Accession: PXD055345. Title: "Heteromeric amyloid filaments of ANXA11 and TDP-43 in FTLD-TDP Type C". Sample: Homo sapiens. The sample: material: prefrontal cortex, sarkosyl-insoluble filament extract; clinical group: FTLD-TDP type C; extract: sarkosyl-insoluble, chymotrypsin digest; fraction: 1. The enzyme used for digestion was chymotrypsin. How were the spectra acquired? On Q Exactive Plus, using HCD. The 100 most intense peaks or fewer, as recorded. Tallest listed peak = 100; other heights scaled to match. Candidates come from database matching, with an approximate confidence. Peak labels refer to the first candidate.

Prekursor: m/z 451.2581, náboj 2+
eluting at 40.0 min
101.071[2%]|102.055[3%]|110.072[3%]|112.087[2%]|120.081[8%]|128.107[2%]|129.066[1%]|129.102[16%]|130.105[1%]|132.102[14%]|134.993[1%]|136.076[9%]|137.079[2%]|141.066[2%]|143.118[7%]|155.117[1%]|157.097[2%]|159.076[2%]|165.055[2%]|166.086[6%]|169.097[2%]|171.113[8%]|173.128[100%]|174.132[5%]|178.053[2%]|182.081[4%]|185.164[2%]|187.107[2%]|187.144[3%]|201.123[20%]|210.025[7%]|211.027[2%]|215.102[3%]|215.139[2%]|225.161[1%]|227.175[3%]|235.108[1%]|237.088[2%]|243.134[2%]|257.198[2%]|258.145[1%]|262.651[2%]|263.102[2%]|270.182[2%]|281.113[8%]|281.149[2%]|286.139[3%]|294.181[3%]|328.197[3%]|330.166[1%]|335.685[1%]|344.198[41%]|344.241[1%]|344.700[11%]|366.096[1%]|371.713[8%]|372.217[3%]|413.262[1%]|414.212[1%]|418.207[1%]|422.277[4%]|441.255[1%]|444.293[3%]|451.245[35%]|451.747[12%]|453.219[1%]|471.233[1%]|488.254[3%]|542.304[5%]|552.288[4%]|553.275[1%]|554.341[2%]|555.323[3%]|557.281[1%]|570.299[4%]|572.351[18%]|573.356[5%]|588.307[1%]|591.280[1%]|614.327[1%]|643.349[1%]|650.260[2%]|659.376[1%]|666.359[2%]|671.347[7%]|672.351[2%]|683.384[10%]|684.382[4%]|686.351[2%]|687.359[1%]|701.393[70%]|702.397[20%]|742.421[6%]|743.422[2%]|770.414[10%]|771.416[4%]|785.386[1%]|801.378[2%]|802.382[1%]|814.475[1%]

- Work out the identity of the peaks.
  101.07 imm. Q, 102.06 imm. E, 112.09 imm. R-17, 129.10 GV-28 internal, 130.11 GV-28 internal+i, 132.10 y1, 157.10 GV internal, 173.13 a2, 174.13 a2+i, 201.12 b2, 215.14 LE-28 internal, 243.13 LE internal, 270.18 y3-18, 330.17 b3, 414.21 EQR internal, 441.26 QRGV internal, 444.29 y4, 471.23 EQRG internal, 555.32 y5-17, 572.35 y5, 573.36 y5+i, 614.33 b5, 643.35 a6, 671.35 b6, 672.35 b6+i, 683.38 y6-18, 684.38 y6-18+i, 701.39 y6, 702.40 y6+i, 742.42 a7, 743.42 a7+i, 770.41 b7, 771.42 b7+i, 814.48 y7

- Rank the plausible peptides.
  SLEQRGVL (very high)

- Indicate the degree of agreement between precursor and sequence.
  Taking 451.2587 as the calculated m/z, the error equals -1.4 ppm.

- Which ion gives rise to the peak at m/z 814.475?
  Assignment for m/z 814.475: y7, i.e. the last 7 residues (LEQRGVL), charge 1+.

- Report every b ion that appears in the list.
  b2, b3, b5, b6 and b7.

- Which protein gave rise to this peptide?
  NCK-interacting protein with SH3 domain (NCKIPSD, Q9NZQ3), residues 86 to 93.